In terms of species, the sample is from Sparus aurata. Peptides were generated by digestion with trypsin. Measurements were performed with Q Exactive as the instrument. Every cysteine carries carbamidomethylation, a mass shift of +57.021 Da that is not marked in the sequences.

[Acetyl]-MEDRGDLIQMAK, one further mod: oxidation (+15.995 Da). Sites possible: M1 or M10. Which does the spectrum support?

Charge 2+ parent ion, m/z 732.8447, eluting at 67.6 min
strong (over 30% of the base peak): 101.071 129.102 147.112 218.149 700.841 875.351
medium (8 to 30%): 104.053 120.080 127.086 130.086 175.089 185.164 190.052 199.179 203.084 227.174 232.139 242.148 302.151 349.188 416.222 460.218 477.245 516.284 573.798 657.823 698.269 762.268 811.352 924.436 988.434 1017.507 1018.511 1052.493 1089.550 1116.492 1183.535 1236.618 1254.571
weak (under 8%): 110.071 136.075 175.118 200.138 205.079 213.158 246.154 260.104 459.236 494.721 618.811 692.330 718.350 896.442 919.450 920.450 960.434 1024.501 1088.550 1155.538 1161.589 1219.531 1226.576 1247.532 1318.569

The modified residue is M1: [Acetyl]-M[Oxidation]EDRGDLIQMAK. Supporting ion data: y3 at 349.188, b7 at 875.351 and b8 at 988.434. Fit: M1, not M10.

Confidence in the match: secure
Assignments: 147.11 [y1], 218.15 [y2], 349.19 [y3], 477.25 [y4], 516.28 [y9++], 573.80 [y10++], 190.05 [b1], 762.27 [b6], 875.35 [b7], 988.43 [b8], 494.72 [b8++], 1116.49 [b9], 1247.53 [b10], 1318.57 [b11], 129.10 [y1-H2O], 130.09 [y1-NH3], 200.14 [y2-H2O], 459.24 [y4-H2O], 460.22 [y4-NH3], 698.27 [b6-CH4SO], 811.35 [b7-CH4SO], 924.44 [b8-CH4SO], 1052.49 [b9-CH4SO], 1183.54 [b10-CH4SO], 1254.57 [b11-CH4SO], 960.43 [a8], 1219.53 [a10], 700.84 [p-CH4SO++], 101.07 [imm(Q)], 104.05 [imm(M)]